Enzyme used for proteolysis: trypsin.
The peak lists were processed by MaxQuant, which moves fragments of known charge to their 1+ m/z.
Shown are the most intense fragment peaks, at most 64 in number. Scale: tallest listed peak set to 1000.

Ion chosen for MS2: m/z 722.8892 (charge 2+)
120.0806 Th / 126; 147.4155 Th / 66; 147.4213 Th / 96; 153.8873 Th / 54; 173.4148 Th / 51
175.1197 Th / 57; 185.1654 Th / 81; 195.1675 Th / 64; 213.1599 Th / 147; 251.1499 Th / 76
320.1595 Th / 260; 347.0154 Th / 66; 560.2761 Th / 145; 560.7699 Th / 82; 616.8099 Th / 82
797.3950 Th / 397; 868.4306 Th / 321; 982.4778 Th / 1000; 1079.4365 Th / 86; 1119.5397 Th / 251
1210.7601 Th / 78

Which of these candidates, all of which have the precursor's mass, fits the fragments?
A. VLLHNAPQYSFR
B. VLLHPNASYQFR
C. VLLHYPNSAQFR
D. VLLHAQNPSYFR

A
b and y ions matched to peaks: 8 for A, 6 for B, 6 for C and 6 for D.

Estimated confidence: 0.99
Fragment matches: 120.0806: Imm-F | 175.1197: y1 | 185.1654: a2 | 213.1599: b2 | 251.1499: internal-LH | 560.2761: y9 2+ | 616.8099: y10 2+ | 797.3950: y6 | 868.4306: y7 | 982.4778: y8 | 1119.5397: y9